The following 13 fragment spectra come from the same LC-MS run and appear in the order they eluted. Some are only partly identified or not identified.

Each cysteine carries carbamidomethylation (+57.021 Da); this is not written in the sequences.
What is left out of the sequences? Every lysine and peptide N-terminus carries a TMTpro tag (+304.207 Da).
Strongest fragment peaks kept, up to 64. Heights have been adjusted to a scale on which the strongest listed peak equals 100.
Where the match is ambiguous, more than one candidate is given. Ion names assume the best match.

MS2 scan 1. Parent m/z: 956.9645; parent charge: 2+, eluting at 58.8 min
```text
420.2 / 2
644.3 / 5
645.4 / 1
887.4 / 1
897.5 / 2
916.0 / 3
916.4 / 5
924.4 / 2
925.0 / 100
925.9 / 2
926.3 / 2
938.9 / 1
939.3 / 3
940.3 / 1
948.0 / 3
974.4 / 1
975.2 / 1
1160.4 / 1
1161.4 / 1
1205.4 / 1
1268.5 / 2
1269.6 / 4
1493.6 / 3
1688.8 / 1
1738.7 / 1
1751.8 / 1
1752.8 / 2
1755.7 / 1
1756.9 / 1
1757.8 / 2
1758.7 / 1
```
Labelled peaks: 420.2 is b1, 644.3 is y5, 645.4 is y5 isotope, 1268.5 is b8, 1493.6 is b10-NH3
Assignment: DNM[+15.9949]AWSQDELVQR at M+1
P(correct): 0.85
Chemical formula: C74[13C]7H127N21[15N]2O28S | Cleavages seen: 2 of 12

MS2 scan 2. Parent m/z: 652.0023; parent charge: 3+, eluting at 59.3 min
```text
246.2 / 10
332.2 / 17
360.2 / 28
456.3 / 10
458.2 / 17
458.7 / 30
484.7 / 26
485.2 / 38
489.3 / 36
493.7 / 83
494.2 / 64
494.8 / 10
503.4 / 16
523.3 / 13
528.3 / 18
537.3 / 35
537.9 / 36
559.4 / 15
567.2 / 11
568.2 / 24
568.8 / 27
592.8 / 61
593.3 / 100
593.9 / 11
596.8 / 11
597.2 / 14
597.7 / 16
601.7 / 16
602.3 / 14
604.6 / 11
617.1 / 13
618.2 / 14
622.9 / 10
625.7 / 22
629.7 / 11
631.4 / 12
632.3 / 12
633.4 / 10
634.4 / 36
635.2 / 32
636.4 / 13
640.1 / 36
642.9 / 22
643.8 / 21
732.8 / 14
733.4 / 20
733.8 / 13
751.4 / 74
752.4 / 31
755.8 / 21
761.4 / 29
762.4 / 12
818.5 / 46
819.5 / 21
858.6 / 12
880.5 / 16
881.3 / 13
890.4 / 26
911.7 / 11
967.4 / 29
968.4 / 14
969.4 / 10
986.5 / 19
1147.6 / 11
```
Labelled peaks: 246.2 is y2, 360.2 is y3, 489.3 is y4, 493.7 is b7++, 503.4 is b2, 537.3 is b8++, 568.2 is y10++, 592.8 is b9-H2O++, 597.2 is y11++, 601.7 is b9++, 632.3 is b3, 732.8 is b11++, 751.4 is y6, 752.4 is y6 isotope, 761.4 is b4, 762.4 is b4 isotope, 818.5 is b5, 819.5 is b5 isotope, 880.5 is y7, 967.4 is y8, 968.4 is y8 isotope, 986.5 is b7
Assignment: VVEEGPASEVYENAR at M+1
P(correct): 0.99
Chemical formula: C78[13C]7H134N20[15N]2O30 | Cleavages seen: 10 of 14

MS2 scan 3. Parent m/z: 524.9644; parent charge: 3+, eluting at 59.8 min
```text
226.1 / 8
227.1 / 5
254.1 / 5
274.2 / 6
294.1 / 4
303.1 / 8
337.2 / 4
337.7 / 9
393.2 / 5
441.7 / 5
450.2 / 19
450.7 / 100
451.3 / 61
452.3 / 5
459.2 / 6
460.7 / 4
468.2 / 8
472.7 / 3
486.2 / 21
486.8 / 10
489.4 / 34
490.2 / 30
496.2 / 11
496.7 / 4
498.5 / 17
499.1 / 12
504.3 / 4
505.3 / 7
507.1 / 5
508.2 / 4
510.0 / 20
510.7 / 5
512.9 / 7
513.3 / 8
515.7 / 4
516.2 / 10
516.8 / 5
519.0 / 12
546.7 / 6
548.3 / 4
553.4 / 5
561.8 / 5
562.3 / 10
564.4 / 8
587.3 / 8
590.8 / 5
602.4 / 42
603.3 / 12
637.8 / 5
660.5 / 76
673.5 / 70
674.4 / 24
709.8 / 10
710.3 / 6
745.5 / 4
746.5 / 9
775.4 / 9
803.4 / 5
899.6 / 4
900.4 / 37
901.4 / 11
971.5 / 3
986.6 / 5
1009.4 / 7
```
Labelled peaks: 337.7 is y6++, 450.2 is y4 or b6++, 450.7 is y8++, 486.2 is y9++, 489.4 is b2, 519.0 is precursor-H2O+++, 562.3 is b8++, 587.3 is y5, 602.4 is b3, 603.3 is b3 isotope, 673.5 is b4, 803.4 is y7, 899.6 is b6, 900.4 is y8, 901.4 is y8 isotope, 971.5 is y9, 986.6 is b7
Assignment: ALIAPESHGFAR
P(correct): 0.99
Chemical formula: C65[13C]7H114N18[15N]2O19 | Cleavages seen: 7 of 11

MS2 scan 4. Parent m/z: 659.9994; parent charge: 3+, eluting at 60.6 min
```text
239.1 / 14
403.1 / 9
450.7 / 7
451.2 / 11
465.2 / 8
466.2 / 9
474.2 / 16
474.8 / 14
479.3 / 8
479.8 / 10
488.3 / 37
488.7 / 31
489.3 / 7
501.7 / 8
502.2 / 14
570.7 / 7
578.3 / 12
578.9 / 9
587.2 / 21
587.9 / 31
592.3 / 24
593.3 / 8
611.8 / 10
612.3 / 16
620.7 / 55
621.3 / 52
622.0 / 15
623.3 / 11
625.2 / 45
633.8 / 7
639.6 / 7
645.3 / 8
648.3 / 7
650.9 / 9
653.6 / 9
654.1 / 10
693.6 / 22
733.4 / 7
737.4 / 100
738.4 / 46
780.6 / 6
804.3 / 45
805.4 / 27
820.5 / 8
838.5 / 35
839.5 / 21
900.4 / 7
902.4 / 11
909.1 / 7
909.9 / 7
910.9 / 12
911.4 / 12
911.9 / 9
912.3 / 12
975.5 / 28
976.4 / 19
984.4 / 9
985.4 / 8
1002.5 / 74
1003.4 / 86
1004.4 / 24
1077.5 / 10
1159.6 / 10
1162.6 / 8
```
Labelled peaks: 403.1 is y7++, 488.3 is b6++, 502.2 is y9++, 570.7 is y10++, 578.3 is b8-H2O++, 587.2 is b8++, 592.3 is y5, 593.3 is y5 isotope, 620.7 is y11++, 693.6 is b10++, 737.4 is b4, 738.4 is b4 isotope, 780.6 is y14++, 804.3 is y7, 805.4 is y7 isotope, 820.5 is b5-H2O, 838.5 is b5, 839.5 is b5 isotope, 902.4 is b14++, 975.5 is b6, 976.4 is b6 isotope, 1002.5 is y9
Assignment: IFGDTHPTPDGTCVR at M+1
P(correct): 0.99
Chemical formula: C79[13C]7H134N22[15N]2O27S | Cleavages seen: 7 of 14

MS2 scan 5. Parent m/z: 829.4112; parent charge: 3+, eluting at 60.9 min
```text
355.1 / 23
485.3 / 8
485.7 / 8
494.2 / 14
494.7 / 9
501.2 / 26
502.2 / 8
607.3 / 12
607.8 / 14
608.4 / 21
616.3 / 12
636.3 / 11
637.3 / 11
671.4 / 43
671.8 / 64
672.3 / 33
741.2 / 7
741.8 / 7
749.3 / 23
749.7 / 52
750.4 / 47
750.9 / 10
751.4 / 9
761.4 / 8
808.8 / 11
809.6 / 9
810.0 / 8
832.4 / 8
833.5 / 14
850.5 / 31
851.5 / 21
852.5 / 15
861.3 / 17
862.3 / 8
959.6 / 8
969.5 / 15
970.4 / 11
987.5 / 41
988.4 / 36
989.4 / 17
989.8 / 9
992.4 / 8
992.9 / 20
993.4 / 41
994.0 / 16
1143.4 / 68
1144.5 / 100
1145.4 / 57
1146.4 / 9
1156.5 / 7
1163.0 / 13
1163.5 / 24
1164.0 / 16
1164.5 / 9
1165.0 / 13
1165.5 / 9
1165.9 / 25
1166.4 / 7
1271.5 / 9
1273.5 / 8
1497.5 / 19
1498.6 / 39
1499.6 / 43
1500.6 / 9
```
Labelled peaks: 485.3 is b6-H2O++, 494.2 is b6++, 501.2 is y3, 502.2 is y3 isotope, 607.3 is b8++, 608.4 is a3, 616.3 is y4, 636.3 is y12++ or b3, 671.8 is b9++, 749.7 is y14++, 808.8 is y15-H2O++, 832.4 is b5-H2O, 850.5 is b5, 851.5 is b5 isotope, 861.3 is y7, 862.3 is y7 isotope, 959.6 is a6, 969.5 is b6-H2O, 970.4 is b6-H2O isotope, 987.5 is b6, 989.4 is y9, 992.9 is b17++, 1143.4 is y11, 1271.5 is y12, 1497.5 is y14
Assignment: SIMLTHPEQPGGATSGDYYR at M+2
P(correct): 0.98
Chemical formula: C102[13C]7H167N27[15N]2O35S | Cleavages seen: 8 of 19

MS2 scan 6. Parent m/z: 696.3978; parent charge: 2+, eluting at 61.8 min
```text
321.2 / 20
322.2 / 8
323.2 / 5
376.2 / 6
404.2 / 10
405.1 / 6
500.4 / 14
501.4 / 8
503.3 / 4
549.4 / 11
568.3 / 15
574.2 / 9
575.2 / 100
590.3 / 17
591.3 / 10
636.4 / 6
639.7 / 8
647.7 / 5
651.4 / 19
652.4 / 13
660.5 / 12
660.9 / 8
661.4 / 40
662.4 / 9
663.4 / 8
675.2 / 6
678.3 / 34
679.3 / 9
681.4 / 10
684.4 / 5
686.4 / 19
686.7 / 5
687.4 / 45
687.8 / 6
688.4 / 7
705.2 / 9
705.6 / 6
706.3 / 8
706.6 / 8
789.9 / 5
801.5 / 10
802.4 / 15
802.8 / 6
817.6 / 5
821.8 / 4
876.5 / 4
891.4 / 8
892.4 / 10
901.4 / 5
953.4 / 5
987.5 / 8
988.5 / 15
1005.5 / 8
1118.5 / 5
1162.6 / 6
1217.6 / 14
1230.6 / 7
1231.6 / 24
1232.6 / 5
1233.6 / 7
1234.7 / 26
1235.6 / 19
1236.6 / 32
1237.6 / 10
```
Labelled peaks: 376.2 is a1, 404.2 is b1, 500.4 is y4, 590.3 is b3, 686.4 is y6, 705.2 is b4, 801.5 is y7, 891.4 is b6, 987.5 is y9
Assignment: VADDGEILVR at M+1
P(correct): 0.45

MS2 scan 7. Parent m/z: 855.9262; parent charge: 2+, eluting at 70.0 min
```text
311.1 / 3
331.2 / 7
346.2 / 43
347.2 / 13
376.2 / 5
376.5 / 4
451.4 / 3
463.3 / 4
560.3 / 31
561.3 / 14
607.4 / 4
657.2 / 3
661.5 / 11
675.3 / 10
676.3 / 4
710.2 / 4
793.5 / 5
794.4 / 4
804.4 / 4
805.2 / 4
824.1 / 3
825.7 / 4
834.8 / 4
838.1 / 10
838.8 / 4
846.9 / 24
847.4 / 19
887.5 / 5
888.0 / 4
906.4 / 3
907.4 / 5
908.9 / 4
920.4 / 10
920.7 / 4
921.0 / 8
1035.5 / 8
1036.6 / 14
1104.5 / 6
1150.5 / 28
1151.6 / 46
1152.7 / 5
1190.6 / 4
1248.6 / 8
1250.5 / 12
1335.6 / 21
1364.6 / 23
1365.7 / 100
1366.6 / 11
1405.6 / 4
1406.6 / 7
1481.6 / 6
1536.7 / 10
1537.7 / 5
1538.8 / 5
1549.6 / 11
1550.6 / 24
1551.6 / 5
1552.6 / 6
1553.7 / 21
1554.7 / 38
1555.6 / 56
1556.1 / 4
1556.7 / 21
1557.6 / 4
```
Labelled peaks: 346.2 is y3, 376.2 is b1, 463.3 is b2, 560.3 is y5, 561.3 is y5 isotope, 607.4 is b4, 657.2 is y6-H2O, 675.3 is y6, 676.3 is y6 isotope, 793.5 is b5, 804.4 is y7, 847.4 is precursor-NH3++, 906.4 is b6, 1035.5 is b7, 1150.5 is b8, 1190.6 is y10, 1364.6 is b10
Assignment: ASGSWLEDVDGNR at M+1
P(correct): 0.95
Other candidates: ASGSWLEDVDGN[+0.9840]R, 0.05
Either deamidation, or the instrument picked a heavier isotope.
Chemical formula: C66[13C]7H113N19[15N]2O26 | Cleavages seen: 9 of 12

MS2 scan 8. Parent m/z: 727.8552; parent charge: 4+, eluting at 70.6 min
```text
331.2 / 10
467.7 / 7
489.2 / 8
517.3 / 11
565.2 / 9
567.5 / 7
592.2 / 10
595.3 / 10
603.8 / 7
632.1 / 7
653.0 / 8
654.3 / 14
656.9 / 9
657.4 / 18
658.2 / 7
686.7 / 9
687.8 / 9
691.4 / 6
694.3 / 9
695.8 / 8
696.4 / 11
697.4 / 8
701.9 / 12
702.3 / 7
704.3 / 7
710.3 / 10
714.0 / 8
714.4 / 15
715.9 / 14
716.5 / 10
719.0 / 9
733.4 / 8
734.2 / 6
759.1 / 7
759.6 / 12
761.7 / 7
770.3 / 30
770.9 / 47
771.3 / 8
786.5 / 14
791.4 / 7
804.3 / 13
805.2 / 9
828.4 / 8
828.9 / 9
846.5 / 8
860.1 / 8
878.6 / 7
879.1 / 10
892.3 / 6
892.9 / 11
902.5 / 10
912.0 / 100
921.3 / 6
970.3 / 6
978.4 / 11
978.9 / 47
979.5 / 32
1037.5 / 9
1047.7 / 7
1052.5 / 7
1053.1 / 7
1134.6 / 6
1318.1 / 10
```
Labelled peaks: 331.2 is y3, 517.3 is y5, 592.2 is b8++, 632.1 is y6, 656.9 is b9++, 702.3 is b3, 714.0 is b11++, 733.4 is y7, 770.9 is b12++, 786.5 is y8-H2O, 804.3 is y8, 892.9 is b14++, 912.0 is b15-H2O++, 978.9 is b16++
Assignment: LHFQAPNAEGGIDEGDFATDGEGVR at M+2
P(correct): 0.65
Other candidates: LHFQAPN[+0.9840]AEGGIDEGDFATDGEGVR at M+1, 0.15; LHFQ[+0.9840]APNAEGGIDEGDFATDGEGVR at M+1, 0.15
Either deamidation, or the instrument picked a heavier isotope.

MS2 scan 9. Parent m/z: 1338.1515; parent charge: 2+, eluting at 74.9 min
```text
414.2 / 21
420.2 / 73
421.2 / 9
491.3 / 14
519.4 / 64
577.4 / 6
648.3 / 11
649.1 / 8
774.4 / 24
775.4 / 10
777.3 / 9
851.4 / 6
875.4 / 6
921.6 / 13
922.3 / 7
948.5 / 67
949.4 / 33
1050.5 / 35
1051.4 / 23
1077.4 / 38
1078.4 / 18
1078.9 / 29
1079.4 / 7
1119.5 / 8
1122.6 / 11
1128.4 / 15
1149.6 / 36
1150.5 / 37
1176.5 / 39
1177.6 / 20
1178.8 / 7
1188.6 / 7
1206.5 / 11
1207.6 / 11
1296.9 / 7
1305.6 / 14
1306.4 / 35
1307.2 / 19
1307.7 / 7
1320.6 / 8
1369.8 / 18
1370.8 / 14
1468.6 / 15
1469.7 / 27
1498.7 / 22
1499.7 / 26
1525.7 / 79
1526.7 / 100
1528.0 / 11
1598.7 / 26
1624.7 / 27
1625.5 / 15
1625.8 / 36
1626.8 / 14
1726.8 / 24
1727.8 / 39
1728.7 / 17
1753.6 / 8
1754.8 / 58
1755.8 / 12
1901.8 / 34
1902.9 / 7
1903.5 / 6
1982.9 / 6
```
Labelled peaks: 414.2 is y4, 420.2 is b1, 421.2 is b1 isotope, 491.3 is a2, 519.4 is b2, 577.4 is y5, 648.3 is y6, 774.4 is b5, 775.4 is b5 isotope, 777.3 is y7, 921.6 is b6, 948.5 is y9, 949.4 is y9 isotope, 1050.5 is b7, 1051.4 is b7 isotope, 1077.4 is y10, 1078.4 is y10 isotope, 1149.6 is b8, 1176.5 is y11, 1177.6 is y11 isotope, 1188.6 is b9-H2O, 1206.5 is b9, 1305.6 is y12, 1369.8 is b10, 1370.8 is b10 isotope, 1468.6 is y13, 1498.7 is b11, 1525.7 is y14, 1624.7 is y15, 1625.5 is y15 isotope, 1726.8 is b13
Assignment: DVPGTFEVGYEVEGNEAYPAAR at M+1
P(correct): 0.95
Chemical formula: C113[13C]7H177N27[15N]2O40 | Cleavages seen: 15 of 21

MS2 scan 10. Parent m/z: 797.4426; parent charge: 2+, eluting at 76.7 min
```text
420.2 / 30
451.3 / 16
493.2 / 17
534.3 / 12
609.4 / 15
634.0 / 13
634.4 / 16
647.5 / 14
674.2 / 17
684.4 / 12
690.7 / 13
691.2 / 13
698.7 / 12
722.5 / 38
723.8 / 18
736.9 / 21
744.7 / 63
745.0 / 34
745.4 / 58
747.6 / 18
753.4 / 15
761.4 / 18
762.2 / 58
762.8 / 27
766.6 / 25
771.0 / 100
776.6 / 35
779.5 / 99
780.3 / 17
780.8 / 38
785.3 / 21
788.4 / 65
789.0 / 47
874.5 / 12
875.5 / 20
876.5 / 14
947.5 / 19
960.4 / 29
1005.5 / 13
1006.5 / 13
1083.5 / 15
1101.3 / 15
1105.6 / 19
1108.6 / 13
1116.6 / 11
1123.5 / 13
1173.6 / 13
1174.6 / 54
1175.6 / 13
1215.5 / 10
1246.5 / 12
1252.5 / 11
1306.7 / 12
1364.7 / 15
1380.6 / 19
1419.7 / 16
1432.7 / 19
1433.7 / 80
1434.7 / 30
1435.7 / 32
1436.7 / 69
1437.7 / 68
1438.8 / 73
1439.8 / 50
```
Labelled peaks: 420.2 is b1, 534.3 is b2, 647.5 is b3, 762.2 is b4, 788.4 is precursor-H2O++, 875.5 is b5, 876.5 is b5 isotope, 947.5 is y8, 1006.5 is b6, 1105.6 is b7, 1174.6 is y10, 1306.7 is b9, 1419.7 is b10
Assignment: DNIN[+0.9840]LMVSNLR
P(correct): 0.55

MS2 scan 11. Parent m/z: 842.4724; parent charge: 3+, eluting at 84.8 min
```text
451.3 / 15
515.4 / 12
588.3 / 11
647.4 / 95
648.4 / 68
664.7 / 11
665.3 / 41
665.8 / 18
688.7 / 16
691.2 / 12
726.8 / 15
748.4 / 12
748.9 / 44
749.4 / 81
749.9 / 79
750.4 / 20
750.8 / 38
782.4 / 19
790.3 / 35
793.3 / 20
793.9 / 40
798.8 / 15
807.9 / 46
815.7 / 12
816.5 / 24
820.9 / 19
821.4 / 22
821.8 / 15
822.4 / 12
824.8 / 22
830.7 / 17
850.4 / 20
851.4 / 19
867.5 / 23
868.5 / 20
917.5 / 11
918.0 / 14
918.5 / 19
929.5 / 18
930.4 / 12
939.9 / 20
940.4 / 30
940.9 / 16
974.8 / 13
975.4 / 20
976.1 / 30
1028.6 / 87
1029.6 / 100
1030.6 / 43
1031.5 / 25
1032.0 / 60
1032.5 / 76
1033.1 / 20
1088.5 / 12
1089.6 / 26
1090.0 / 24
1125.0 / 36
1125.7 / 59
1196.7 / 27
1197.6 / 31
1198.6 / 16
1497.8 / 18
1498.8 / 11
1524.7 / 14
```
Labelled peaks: 451.3 is y1, 588.3 is b3, 647.4 is y3, 665.3 is y9++, 749.4 is y11++, 798.8 is y12++, 867.5 is y5, 929.5 is b6, 930.4 is b6 isotope, 939.9 is b15++, 1028.6 is b7, 1030.6 is y6, 1031.5 is y6 isotope, 1125.7 is b8, 1196.7 is b9
Assignment: DPALLDVPAPNSYGYPVK at M+1
P(correct): 0.80
Other candidates: DPALLDVPAPN[+0.9840]SYGYPVK, 0.15
Either deamidation, or the instrument picked a heavier isotope.

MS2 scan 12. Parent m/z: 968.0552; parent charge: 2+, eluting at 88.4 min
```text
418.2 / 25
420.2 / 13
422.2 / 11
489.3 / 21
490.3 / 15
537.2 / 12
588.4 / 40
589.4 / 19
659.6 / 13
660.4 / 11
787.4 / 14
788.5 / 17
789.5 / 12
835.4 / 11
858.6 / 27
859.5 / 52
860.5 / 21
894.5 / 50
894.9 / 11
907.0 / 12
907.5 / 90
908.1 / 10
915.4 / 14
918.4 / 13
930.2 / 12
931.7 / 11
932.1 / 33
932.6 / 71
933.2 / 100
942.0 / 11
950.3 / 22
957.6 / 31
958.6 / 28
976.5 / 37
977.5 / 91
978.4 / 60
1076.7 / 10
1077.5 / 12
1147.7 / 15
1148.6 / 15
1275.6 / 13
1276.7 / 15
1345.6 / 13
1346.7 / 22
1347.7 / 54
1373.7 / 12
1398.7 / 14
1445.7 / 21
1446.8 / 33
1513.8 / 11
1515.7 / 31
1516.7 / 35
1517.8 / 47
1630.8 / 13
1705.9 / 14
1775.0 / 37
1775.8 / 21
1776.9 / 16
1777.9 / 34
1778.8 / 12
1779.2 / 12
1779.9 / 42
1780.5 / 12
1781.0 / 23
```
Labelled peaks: 418.2 is y3 or b1, 489.3 is b2, 588.4 is b3, 589.4 is b3 isotope, 659.6 is b4, 787.4 is b5, 858.6 is b6, 957.6 is b7, 976.5 is y9, 1345.6 is y13, 1515.7 is y15, 1516.7 is y15 isotope
Assignment: LAVAQAVPVGGFTGWR at M+2
P(correct): 0.80
Other candidates: LAVAQ[+0.9840]AVPVGGFTGWR at M+1, 0.05
Either deamidation, or the instrument picked a heavier isotope.

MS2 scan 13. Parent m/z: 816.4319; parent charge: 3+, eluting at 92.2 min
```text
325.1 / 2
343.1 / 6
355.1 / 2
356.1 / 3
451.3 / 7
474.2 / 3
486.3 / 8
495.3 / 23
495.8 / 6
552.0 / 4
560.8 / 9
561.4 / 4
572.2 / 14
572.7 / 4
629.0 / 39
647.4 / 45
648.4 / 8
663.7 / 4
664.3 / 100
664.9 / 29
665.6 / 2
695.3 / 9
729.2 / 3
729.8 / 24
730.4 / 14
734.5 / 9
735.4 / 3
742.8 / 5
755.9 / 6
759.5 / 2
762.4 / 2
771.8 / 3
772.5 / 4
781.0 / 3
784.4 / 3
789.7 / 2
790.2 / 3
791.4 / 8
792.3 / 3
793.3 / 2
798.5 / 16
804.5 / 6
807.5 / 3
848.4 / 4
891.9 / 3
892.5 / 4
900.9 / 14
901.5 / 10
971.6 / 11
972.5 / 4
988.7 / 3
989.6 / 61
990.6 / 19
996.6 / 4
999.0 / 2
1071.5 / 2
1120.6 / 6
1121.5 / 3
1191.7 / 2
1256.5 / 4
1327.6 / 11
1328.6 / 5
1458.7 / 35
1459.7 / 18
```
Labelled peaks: 451.3 is y1, 495.3 is y7++, 560.8 is y8++, 572.2 is b7++, 629.0 is b8++, 647.4 is y3, 648.4 is y3 isotope, 664.3 is b9++, 729.8 is b10++, 734.5 is y4, 735.4 is y4 isotope, 791.4 is y5, 792.3 is y5 isotope, 848.4 is b13-H2O++, 891.9 is b14-H2O++, 900.9 is b14++, 971.6 is y7-H2O, 989.6 is y7, 990.6 is y7 isotope, 996.6 is b6, 999.0 is b16++, 1120.6 is y8, 1121.5 is y8 isotope, 1191.7 is y9, 1256.5 is b8, 1327.6 is b9, 1328.6 is b9 isotope, 1458.7 is b10, 1459.7 is b10 isotope
Assignment: N[+0.9840]GDFEQFLAMPTGSPVK
P(correct): 0.80

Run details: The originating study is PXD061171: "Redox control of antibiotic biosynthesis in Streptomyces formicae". The sample material stems from Streptomyces formicae. Sample conditions: material: whole-cell biomass; medium: SFM agar; time: 5 days growth. For digestion, trypsin was used. Tandem mass spectra were obtained on Orbitrap Eclipse by means of CID fragmentation. Fragments were measured at unit resolution, so match them within 0.5 m/z.